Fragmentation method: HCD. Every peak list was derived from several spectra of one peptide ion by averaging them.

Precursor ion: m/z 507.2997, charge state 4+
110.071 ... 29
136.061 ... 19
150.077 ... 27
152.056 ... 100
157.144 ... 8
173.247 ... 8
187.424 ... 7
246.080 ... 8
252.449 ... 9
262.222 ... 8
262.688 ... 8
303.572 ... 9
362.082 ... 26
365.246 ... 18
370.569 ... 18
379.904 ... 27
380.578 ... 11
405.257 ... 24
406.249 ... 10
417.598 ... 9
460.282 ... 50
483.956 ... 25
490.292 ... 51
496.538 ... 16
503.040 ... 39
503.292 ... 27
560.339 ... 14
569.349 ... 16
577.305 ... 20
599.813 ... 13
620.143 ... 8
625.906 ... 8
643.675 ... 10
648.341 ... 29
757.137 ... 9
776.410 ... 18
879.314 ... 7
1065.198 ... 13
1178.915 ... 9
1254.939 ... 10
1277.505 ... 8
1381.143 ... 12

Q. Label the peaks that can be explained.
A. 110.071 (Imm-H), 365.246 (b(4)^2+), 379.904 (b(8)^3+), 405.257 (y(2)), 417.598 (b(9)^3+), 460.282 (b(10)^3+), 483.956 (b(11)^3+), 503.040 (prec-NH3^4+), 503.292 (prec-NH3^4+ iso1), 560.339 (b(8)-H2O^2+), 569.349 (b(8)^2+), 577.305 (y(4)), 599.813 (y(10)^2+), 648.341 (y(5)), 776.410 (y(6))

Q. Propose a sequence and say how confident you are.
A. [+144.1021]-K[+144.1021]VNVVATHLQAGDNK[+144.1021], 99%